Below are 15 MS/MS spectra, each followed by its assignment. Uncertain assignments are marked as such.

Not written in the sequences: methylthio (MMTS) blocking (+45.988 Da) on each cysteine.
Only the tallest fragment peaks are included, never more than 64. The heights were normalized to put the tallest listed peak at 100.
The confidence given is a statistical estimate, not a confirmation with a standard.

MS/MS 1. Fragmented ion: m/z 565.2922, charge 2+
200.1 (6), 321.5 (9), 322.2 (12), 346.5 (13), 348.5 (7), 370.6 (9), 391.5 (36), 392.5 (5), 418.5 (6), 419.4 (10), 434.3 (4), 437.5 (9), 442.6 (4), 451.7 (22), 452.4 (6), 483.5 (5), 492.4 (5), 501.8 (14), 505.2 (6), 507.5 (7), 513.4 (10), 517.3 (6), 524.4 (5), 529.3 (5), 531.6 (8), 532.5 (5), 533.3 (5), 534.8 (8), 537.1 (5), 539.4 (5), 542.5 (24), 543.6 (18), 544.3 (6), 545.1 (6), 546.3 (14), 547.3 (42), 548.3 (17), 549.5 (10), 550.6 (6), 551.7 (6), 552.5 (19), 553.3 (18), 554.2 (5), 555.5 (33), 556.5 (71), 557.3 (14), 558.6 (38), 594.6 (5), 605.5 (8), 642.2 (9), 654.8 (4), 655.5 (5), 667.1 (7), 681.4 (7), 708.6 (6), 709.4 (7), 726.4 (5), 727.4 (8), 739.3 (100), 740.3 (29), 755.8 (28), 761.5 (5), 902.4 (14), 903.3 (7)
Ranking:
1) NLYPHSGVSR	leaning
Annotated peaks: [(200.1, "a2"), (321.5, "y6²⁺"), (451.7, "y8²⁺"), (505.2, "y5"), (556.5, "parent-H2O²⁺"), (642.2, "y6"), (739.3, "y7"), (740.3, "y7 M+1"), (902.4, "y8"), (903.3, "y8 M+1")]

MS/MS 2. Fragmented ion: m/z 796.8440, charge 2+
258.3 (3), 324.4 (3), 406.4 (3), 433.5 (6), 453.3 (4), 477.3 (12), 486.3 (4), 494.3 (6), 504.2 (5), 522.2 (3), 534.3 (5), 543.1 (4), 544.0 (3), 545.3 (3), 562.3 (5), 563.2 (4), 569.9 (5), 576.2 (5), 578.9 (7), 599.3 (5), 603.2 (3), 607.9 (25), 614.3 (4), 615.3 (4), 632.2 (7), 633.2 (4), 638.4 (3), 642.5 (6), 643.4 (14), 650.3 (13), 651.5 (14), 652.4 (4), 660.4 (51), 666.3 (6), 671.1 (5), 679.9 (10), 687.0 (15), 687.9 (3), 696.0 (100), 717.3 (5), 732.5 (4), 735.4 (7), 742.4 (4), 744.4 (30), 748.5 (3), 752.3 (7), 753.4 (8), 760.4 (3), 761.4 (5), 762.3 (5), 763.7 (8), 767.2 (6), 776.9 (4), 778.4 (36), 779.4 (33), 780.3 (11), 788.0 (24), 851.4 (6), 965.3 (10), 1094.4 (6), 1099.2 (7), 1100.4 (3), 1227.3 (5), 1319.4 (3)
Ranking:
1) SDAPQENGKGDKMES	confident
Order not shown by the fragments: P4-Q5, G8-K9, G10-D11, K12-M13, E14-S15
Annotated peaks: [(477.3, "y4-NH3"), (494.3, "y4"), (651.5, "y12-H2O²⁺"), (660.4, "y12²⁺"), (666.3, "y6"), (679.9, "b13²⁺"), (687.0, "y13-H2O²⁺"), (696.0, "y13²⁺"), (742.4, "b7"), (744.4, "b14²⁺ or y14-H2O²⁺"), (753.4, "y14²⁺"), (788.0, "parent-H2O²⁺"), (851.4, "y8"), (965.3, "y9"), (1094.4, "y10"), (1319.4, "y12")]

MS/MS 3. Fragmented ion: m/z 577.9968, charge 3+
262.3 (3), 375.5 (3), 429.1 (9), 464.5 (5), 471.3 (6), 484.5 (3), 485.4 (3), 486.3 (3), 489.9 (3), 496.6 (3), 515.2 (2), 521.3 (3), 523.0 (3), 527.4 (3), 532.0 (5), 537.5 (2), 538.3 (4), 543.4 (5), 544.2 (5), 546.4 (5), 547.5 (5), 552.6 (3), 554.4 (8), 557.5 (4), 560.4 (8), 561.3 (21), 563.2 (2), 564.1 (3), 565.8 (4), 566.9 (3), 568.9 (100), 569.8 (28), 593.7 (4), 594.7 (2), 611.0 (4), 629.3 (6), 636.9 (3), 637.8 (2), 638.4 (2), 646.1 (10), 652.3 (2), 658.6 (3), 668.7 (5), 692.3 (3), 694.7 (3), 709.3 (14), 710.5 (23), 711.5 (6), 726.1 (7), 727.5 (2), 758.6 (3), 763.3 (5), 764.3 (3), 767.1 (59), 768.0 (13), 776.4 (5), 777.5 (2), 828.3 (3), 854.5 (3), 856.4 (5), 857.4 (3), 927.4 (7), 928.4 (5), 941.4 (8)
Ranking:
1) AKLEEVASKFNLQVR	fairly confident
Order not shown by the fragments: A1-K2, E5-K9, L12-R15
Annotated peaks: [(515.2, "y4"), (629.3, "y5"), (646.1, "y11²⁺"), (710.5, "y12²⁺"), (767.1, "y13²⁺"), (776.4, "y6"), (777.5, "y6 M+1")]

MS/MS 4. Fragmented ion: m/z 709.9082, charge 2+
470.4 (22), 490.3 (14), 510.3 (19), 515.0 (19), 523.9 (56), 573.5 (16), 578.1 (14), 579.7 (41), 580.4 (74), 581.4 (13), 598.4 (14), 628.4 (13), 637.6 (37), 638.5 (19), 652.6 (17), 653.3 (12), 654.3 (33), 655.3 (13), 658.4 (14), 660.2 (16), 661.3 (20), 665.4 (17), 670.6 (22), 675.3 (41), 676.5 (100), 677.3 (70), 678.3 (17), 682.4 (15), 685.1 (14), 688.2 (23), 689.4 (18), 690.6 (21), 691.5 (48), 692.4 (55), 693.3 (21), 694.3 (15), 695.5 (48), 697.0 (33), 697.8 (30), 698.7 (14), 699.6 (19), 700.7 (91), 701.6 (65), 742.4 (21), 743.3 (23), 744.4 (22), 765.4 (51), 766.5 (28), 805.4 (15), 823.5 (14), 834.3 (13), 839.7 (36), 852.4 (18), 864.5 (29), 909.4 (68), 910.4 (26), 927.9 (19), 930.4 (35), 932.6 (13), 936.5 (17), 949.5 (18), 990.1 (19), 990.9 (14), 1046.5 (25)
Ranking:
1) SPMGPPKKPPARR	tentative
Annotated peaks: [(523.9, "y9²⁺"), (695.5, "b7"), (700.7, "parent-H2O²⁺"), (805.4, "b8-H2O"), (823.5, "b8"), (852.4, "y7"), (949.5, "y8"), (1046.5, "y9")]

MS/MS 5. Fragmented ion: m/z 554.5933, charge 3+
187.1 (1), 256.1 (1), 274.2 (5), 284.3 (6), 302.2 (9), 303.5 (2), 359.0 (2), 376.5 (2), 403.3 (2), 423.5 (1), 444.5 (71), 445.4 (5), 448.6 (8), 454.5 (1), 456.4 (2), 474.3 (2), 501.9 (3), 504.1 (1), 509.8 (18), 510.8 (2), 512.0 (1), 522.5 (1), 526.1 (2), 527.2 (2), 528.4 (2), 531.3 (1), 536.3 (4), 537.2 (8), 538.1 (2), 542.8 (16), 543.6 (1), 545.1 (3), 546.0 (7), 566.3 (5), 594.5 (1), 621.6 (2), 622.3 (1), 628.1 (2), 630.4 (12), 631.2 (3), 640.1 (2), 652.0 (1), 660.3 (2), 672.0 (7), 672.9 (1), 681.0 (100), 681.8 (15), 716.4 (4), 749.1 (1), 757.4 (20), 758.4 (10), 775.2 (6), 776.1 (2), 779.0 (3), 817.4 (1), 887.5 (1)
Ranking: unassigned

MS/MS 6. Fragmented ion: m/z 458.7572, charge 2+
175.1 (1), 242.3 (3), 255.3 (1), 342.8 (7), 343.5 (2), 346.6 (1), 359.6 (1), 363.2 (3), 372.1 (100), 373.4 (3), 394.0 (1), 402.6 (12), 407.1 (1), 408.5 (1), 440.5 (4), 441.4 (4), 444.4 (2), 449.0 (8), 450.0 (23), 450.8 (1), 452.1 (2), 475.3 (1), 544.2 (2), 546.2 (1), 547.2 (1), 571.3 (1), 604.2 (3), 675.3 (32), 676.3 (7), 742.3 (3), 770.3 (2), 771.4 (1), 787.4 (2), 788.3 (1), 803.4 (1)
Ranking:
1) IKAEEAQK	leaning
2) LEQAEKAK	doubtful
Annotated peaks, taking the likeliest candidate: [(242.3, "b2"), (402.6, "y7²⁺"), (450.0, "parent-H2O²⁺"), (604.2, "y5"), (675.3, "y6"), (676.3, "y6 M+1"), (742.3, "a7")]

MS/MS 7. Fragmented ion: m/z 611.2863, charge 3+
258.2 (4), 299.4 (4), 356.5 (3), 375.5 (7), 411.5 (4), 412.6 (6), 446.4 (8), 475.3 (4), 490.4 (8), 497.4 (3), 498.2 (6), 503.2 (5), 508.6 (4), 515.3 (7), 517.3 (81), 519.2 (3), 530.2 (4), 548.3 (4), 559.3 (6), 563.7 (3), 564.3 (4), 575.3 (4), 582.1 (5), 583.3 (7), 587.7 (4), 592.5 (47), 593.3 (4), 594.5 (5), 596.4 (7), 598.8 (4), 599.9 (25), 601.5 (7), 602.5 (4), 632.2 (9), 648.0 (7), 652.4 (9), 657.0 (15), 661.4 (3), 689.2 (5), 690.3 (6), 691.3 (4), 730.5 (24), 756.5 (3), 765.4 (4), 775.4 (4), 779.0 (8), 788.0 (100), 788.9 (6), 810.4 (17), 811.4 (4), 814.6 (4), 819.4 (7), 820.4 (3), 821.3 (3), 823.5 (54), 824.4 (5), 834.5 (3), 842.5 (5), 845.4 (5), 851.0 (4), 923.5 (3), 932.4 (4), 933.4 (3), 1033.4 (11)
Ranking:
1) WADFEGFGFNLHTYK	confident
Order not shown by the fragments: G6-F7, G8-F9, H12-K15
Annotated peaks: [(258.2, "b2"), (490.4, "y8²⁺"), (530.2, "y4-H2O"), (548.3, "y4"), (592.5, "y10²⁺"), (657.0, "y11²⁺"), (661.4, "y5"), (730.5, "y12²⁺"), (775.4, "y6"), (779.0, "y13-H2O²⁺"), (788.0, "y13²⁺"), (823.5, "y14²⁺")]

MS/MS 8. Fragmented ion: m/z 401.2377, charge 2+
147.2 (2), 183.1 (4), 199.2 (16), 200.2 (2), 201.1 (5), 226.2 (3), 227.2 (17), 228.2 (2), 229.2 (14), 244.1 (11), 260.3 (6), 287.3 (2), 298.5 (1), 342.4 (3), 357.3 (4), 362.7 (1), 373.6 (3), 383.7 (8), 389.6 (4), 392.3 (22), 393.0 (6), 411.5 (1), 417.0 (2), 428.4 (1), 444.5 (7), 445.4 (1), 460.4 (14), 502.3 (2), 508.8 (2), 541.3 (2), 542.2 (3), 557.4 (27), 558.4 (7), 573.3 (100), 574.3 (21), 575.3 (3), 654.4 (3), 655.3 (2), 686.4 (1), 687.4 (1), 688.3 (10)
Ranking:
1) LDIAELK	fairly confident
Order not shown by the fragments: A4-E5
Annotated peaks: [(147.2, "y1"), (201.1, "a2"), (229.2, "b2"), (260.3, "y2"), (342.4, "b3"), (392.3, "parent-H2O²⁺"), (460.4, "y4"), (542.2, "b5"), (573.3, "y5"), (574.3, "y5 M+1"), (688.3, "y6")]

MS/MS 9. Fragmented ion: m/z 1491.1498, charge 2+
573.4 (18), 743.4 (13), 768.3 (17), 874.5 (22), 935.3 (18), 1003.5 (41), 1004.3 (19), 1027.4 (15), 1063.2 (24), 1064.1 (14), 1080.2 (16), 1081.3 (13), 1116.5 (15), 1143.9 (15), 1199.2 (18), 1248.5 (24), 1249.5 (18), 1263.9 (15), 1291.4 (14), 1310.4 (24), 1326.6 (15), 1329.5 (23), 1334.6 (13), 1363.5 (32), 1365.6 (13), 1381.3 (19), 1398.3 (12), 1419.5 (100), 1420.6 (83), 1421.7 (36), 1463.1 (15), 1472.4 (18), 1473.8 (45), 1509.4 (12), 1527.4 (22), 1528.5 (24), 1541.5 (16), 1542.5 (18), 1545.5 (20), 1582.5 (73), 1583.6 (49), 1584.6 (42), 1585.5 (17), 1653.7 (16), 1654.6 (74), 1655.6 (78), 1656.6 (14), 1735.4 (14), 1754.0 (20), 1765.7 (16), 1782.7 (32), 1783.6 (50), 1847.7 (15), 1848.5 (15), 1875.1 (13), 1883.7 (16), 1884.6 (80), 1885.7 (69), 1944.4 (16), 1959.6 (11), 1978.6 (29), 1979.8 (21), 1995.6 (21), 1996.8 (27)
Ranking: unknown

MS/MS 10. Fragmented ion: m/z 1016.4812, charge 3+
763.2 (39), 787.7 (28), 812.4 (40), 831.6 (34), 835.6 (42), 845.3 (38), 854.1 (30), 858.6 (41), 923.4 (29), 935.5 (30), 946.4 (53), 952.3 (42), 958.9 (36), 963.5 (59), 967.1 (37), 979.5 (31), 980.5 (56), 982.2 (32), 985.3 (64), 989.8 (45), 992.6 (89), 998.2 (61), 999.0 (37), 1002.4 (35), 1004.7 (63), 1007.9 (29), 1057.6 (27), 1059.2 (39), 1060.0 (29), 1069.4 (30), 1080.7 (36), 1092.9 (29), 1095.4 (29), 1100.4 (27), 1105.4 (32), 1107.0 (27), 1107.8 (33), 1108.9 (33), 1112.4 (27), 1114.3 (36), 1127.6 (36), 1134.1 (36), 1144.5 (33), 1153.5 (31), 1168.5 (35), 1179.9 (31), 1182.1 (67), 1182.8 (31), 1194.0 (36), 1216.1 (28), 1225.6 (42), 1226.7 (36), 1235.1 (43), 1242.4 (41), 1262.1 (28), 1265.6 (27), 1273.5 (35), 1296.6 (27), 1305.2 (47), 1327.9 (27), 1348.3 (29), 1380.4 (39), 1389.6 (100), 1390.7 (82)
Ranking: unidentified

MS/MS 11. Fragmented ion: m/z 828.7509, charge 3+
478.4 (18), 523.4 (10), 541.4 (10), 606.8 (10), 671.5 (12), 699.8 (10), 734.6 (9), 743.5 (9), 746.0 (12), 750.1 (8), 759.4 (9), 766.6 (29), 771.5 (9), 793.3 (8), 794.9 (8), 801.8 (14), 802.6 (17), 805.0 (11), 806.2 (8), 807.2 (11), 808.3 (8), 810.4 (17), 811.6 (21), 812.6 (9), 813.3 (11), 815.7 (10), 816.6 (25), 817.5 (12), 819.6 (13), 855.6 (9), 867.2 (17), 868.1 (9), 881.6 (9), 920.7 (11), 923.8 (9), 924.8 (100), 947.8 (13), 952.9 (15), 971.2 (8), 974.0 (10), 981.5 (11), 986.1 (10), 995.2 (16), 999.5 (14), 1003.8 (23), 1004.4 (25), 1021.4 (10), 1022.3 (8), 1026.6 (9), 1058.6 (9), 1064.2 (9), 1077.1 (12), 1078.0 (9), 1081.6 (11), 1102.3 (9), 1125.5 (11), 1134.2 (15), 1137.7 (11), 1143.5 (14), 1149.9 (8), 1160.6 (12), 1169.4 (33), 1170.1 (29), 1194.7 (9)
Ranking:
1) HPLSLEQYLMEGSYNMIFLAK	confident
Order not shown by the fragments: H1-L9, Y14-I17, F18-L19
Annotated peaks: [(478.4, "y4"), (541.4, "b9²⁺"), (606.8, "b10²⁺"), (671.5, "b11²⁺"), (699.8, "b12²⁺"), (743.5, "b13²⁺"), (750.1, "y13-H2O²⁺"), (999.5, "y8"), (1081.6, "b9"), (1134.2, "b19²⁺"), (1143.5, "y10"), (1169.4, "b20²⁺")]

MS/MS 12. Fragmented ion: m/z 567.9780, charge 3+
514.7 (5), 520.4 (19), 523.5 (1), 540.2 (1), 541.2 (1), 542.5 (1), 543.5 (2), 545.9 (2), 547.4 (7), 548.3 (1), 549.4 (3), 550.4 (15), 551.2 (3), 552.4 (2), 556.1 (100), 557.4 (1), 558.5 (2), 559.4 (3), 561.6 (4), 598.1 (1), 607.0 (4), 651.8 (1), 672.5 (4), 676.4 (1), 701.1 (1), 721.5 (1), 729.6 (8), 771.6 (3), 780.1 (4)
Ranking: no confident match

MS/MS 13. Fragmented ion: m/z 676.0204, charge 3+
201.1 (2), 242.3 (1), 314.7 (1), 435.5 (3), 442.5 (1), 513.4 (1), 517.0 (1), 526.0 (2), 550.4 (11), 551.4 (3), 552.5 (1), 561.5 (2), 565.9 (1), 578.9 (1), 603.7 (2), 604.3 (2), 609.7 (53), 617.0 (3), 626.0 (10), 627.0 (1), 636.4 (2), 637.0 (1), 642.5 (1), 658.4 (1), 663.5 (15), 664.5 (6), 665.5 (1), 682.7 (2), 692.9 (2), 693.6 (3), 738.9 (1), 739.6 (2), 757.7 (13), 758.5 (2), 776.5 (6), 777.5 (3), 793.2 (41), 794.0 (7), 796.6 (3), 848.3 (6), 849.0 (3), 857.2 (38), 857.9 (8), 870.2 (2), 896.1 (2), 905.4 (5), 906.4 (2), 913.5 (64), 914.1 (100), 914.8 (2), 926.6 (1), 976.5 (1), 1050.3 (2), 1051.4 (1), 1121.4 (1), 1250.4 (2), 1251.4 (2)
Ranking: unidentified

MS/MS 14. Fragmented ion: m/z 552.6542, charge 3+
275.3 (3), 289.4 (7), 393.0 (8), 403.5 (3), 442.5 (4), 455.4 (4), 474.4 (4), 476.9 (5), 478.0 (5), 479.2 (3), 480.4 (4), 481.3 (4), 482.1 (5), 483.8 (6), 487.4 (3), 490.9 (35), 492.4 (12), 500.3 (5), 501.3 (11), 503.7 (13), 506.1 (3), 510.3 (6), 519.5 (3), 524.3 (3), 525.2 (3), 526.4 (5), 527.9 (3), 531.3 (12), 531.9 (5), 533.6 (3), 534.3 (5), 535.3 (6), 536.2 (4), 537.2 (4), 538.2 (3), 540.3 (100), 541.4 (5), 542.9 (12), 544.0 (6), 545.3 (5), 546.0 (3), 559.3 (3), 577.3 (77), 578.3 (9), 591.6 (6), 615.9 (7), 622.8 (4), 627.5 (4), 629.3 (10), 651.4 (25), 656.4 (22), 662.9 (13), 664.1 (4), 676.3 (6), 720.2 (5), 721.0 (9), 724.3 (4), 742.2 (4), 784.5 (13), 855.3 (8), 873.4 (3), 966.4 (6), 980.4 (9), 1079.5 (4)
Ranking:
1) GATPDKIIIAVPTFGR	leaning
Annotated peaks: [(455.4, "b9²⁺"), (487.4, "y9²⁺"), (490.9, "b10²⁺"), (531.3, "b11-H2O²⁺"), (540.3, "b11²⁺"), (559.3, "y5-H2O"), (577.3, "y5"), (578.3, "y5 M+1"), (656.4, "y12-H2O²⁺"), (676.3, "y6"), (980.4, "b10"), (1079.5, "b11")]

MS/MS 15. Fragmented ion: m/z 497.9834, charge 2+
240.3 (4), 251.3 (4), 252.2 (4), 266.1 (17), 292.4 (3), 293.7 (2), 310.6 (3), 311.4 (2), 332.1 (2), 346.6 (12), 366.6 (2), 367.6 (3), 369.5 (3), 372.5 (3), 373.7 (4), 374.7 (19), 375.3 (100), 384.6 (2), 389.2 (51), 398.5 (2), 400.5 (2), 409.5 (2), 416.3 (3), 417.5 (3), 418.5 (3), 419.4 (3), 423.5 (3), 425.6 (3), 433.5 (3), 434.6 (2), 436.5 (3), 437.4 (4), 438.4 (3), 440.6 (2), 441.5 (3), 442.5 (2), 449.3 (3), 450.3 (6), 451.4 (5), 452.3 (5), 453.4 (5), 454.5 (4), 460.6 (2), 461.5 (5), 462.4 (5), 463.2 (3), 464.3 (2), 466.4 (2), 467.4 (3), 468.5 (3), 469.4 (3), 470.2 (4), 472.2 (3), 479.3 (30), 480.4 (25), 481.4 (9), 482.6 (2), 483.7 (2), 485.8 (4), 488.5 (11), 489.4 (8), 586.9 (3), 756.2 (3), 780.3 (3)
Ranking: unknown

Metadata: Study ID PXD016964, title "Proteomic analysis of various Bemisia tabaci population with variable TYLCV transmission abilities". The sample was prepared from Bemisia tabaci. The sample: material: whole adult insects; medium: cotton seedlings. Digestion protease: trypsin. Note that the instrument was LTQ Orbitrap Velos. Fragment masses are of low resolution, good to about 0.5 m/z.